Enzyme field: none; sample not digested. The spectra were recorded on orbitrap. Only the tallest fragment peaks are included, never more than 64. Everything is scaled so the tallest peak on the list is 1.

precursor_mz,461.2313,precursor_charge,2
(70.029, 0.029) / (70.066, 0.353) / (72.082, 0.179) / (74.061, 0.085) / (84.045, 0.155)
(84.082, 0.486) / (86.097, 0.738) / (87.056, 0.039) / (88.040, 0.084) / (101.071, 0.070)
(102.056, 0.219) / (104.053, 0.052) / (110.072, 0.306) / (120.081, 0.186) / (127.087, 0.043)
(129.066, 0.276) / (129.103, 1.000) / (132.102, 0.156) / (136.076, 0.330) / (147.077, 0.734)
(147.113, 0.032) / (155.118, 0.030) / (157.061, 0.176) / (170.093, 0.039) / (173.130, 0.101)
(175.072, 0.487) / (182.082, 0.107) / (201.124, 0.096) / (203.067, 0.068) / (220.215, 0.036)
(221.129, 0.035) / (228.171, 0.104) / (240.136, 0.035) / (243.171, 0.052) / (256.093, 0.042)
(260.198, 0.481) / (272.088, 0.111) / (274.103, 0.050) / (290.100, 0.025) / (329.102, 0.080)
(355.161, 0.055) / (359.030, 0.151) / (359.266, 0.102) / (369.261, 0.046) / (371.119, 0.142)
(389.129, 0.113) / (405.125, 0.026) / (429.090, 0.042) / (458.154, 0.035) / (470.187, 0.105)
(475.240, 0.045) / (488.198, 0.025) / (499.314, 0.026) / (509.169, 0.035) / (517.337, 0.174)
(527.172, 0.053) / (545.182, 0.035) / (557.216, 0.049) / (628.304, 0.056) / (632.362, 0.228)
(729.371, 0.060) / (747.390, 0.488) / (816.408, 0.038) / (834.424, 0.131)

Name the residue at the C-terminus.
L/I, that is, leucine or isoleucine.

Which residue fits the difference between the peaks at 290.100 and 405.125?
A residue mass of 115.027, that of aspartate (D), matches the observed gap of 115.025.

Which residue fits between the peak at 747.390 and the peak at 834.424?
Observed 87.034, residue mass 87.032, matched to serine (S).

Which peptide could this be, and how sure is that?
SSDDGTVKI
Probability correct: 0.85
Also possible: SSDDGTVKL (confidence 0.10)
These differ only by I and L, which have the same mass.

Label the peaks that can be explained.
132.102 y1; 260.198 y2; 359.266 y3; 517.337 y5; 632.362 y6; 747.390 y7; 834.424 y8; 175.072 b2; 290.100 b3; 405.125 b4; 243.171 y2-NH3; 816.408 y8-H2O; 157.061 b2-H2O; 272.088 b3-H2O; 545.182 b6-H2O; 147.077 a2; 173.130 internal-TV-CO; 201.124 internal-TV; 203.067 internal-SD; 228.171 internal-VK; 256.093 internal-DGT-H2O; 274.103 internal-DGT; 389.129 internal-DDGT; 72.082 immonium V; 74.061 immonium T; 84.082 immonium K-NH3; 86.097 immonium L/I; 88.040 immonium D

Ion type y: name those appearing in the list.
y1, y2, y3, y5, y6, y7 and y8.

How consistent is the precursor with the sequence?
The calculated m/z is 461.2298, so the error is +3.2 ppm.